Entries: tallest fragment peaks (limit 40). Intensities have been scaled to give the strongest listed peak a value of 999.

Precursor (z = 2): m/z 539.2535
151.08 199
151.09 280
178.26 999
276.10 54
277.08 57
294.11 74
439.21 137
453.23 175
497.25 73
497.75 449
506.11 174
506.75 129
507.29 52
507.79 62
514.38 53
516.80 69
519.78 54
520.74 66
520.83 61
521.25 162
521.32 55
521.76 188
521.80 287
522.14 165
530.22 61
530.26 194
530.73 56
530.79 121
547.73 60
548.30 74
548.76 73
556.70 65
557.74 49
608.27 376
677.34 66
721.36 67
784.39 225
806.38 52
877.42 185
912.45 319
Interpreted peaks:
294.11 → y2
677.34 → y5
806.38 → y6
877.42 → y7
439.21 → y7++
784.39 → b7
912.45 → b8
276.10 → y2-H2O
277.08 → y2-NH3
530.73 → precursor-NH3++
Rank 1: AEAENRLQM[Oxidation]
How sure: very strong, 99%
Molecular formula: C42H72N14O17S; Calculated mass: 1076.4921 Da; Share of listed intensity explained: 20%; Backbone bonds with an ion: 5 of 8; Protein match: Putative nucleotidyltransferase MAB21L1 (MAB21L1, Q13394); Position in protein: 235-243; Measured neutral mass: 1076.492 Da; Residues the ladder does not order: A1-E2, N5-L7

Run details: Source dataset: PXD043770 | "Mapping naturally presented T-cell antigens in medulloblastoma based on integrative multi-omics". The material is from Homo sapiens. Sample conditions: material: brain tumor tissue; clinical group: medulloblastoma; extract: HLA class I immunoprecipitation (W6/32). Prep note: protease digestion skipped. Acquired on Orbitrap Fusion Lumos with CID.